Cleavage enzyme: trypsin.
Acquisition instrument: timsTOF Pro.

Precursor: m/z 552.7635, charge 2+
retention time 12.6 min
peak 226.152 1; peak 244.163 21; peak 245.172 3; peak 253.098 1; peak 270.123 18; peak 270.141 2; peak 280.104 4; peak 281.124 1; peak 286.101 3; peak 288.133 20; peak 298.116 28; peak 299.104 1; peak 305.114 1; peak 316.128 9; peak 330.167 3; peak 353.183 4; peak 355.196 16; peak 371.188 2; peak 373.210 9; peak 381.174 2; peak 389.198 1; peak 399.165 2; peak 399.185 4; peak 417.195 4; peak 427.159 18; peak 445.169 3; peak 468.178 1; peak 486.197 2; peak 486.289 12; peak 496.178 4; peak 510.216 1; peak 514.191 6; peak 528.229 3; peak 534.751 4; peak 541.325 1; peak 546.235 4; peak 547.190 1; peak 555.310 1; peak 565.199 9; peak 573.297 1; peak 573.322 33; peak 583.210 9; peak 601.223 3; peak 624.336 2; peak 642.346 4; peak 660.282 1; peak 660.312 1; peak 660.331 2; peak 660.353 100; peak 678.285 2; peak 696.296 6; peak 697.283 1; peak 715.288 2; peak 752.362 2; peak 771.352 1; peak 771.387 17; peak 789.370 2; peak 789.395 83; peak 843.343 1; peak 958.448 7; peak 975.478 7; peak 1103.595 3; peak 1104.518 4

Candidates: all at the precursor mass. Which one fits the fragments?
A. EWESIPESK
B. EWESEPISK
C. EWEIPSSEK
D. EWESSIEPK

Candidate D. Matched b and y ions stand at 6 for A, 6 for B, 5 for C and 9 for D.

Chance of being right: 0.99
Interpreted peaks:
660.353: y6+
789.395: y7+
573.322: y5+
298.116: b2-H2O+
244.163: y2+
288.133: a2+
427.159: b3-H2O+
771.387: y7-H2O+
355.196: y3-H2O+
486.289: y4+
316.128: b2+
373.210: y3+
958.448: y8-NH3+
975.478: y8+
514.191: b4-H2O+
1104.518: prec+
417.195: ESSI internal
642.346: y6-H2O+
601.223: b5-H2O+
445.169: b3+
330.167: SIE internal
226.152: y2-H2O+
843.343: b7-H2O+
555.310: y5-H2O+